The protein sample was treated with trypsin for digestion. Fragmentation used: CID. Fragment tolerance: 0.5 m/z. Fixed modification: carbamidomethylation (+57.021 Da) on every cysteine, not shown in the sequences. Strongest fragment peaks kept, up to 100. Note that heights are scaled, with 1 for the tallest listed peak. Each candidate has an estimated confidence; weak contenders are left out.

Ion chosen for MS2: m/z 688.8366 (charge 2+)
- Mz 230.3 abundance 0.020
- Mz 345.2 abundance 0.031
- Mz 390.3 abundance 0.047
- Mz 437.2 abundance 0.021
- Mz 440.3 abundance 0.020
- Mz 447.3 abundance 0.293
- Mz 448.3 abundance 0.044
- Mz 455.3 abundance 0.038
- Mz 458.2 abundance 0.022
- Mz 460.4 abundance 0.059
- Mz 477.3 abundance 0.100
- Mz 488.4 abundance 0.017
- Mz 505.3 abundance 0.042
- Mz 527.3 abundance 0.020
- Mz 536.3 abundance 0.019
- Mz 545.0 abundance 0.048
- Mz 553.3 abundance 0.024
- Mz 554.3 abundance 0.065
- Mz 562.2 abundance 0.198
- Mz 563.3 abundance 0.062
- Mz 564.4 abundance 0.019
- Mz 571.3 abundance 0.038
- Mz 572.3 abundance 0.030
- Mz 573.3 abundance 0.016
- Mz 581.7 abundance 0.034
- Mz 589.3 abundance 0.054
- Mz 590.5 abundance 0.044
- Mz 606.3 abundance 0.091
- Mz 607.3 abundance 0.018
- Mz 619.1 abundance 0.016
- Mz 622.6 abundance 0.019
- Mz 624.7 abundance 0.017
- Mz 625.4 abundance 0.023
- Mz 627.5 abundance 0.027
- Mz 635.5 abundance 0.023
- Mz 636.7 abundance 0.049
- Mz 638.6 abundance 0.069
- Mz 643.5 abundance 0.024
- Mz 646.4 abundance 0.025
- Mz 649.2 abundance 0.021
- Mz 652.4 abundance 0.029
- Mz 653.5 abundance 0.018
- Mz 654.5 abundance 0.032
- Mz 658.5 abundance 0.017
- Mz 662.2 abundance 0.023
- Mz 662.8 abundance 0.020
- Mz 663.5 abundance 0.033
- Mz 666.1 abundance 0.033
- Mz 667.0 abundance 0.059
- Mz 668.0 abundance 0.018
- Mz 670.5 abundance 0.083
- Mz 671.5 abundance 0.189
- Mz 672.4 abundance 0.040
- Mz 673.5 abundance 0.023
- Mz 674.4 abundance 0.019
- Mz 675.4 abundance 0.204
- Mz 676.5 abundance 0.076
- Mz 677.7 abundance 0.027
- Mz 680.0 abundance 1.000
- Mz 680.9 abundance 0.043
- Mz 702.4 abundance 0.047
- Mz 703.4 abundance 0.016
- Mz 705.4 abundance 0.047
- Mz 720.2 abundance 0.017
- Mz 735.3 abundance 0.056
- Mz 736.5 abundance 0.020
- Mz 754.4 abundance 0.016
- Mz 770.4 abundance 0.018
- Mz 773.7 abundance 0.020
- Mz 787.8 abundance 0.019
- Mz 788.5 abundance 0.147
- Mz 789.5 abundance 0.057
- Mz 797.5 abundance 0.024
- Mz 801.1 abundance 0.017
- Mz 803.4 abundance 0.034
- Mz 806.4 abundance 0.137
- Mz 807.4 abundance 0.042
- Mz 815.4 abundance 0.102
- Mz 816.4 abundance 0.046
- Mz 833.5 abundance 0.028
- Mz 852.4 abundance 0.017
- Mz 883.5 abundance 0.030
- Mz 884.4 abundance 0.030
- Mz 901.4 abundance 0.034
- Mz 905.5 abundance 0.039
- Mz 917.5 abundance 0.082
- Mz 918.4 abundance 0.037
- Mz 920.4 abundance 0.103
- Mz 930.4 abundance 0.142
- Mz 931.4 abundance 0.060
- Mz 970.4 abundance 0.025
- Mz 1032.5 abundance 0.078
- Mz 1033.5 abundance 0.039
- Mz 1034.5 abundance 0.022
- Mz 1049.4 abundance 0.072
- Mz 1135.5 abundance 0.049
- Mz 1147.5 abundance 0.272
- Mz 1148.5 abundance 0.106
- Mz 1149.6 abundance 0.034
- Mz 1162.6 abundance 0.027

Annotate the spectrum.
505.3 (y4); 606.3 (y5); 735.3 (y6); 806.4 (y7); 905.5 (y8); 1135.5 (y10); 571.3 (b5); 589.3 (y5-NH3); 788.5 (y7-H2O); 455.3 (b4-NH3); 553.3 (b5-H2O); 554.3 (b5-NH3); 680.0 (prec-H2O++); 607.3 (y5 isotope); 736.5 (y6 isotope); 807.4 (y7 isotope)

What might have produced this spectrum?
QLTEVAETSENR - firm